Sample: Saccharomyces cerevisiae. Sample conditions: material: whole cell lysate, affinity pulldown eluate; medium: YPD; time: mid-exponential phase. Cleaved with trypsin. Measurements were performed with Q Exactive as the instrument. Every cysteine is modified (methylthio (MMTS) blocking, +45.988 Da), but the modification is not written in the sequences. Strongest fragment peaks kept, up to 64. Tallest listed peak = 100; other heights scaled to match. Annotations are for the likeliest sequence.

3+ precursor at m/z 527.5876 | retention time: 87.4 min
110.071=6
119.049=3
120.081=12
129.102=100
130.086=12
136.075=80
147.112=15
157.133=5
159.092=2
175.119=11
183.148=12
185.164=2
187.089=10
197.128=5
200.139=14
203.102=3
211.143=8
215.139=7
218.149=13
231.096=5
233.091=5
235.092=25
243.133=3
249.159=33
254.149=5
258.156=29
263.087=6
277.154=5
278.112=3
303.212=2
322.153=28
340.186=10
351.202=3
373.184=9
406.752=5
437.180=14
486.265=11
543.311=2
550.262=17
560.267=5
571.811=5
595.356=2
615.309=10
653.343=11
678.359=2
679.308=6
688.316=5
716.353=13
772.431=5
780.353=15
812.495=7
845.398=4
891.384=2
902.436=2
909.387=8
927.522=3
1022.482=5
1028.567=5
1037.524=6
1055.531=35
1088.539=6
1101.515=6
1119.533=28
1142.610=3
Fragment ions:
175.12 → y1
235.09 → a2
258.16 → y2-64
263.09 → b2
322.15 → y2
340.19 → int PLE
373.18 → y3-64
437.18 → y3
486.27 → y4-64
550.26 → y4
560.27 → y9^2
615.31 → y10-18^2
679.31 → y5
716.35 → y6-64
780.35 → y6
845.40 → y7-64
891.38 → y7-18
902.44 → b8
909.39 → y7
1022.48 → y8
1055.53 → y9-64
1101.52 → y9-18
1119.53 → y9
Peptide: ICAKPLETELDM[+15.9949]R
Confidence in the match: confident
Chemical formula: C65H113N17O22S3; Precursor mass error: +0.1 ppm; Cleavages seen: 10 of 12; Taxon: Saccharomyces cerevisiae; Order taken from the database: I1-C2, A3-K4